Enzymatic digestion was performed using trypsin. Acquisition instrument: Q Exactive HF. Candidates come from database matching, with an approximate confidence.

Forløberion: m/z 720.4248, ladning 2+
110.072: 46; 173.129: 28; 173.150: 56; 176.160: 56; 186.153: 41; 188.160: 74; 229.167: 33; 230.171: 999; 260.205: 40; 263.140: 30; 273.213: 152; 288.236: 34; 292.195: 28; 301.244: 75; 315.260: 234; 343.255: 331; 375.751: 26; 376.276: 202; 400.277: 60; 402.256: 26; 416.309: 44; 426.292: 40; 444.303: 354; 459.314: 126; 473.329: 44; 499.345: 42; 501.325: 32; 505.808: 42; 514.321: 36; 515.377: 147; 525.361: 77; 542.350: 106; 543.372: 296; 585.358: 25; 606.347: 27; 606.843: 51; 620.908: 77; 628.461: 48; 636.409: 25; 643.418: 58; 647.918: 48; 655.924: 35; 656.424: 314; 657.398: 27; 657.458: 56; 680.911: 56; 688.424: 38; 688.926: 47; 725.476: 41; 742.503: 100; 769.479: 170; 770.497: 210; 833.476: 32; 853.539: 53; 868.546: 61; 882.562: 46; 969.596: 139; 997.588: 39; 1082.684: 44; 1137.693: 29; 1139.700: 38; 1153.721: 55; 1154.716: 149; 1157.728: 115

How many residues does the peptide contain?
The peptide has 8 residues.

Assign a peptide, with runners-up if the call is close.
[+229.1629]-LTVLNM[+15.9949]M[+15.9949]K[+229.1629] (98%)

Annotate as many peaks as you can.
230.171 intact tag | 315.260 a1 | 343.255 b1 | 376.276 y1 | 416.309 a2 | 426.292 b2-H2O | 444.303 b2 | 459.314 y2-CH4SO | 515.377 a3 | 525.361 b3-H2O | 543.372 b3 | 606.347 y3-CH4SO | 688.424 precursor-CH4SO 2+ | 688.926 precursor-CH4SO 2+ M+1 | 742.503 a5 | 770.497 b5 | 833.476 y5-CH4SO | 853.539 b6-CH4SO

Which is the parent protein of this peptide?
Titin (Ttn, A2ASS6), residues 2595 to 2602.

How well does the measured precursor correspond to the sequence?
The error is +4.0 ppm relative to the theoretical m/z of 720.4219.

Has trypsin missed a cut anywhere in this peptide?
None present.

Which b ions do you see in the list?
b1, b2, b3 and b5.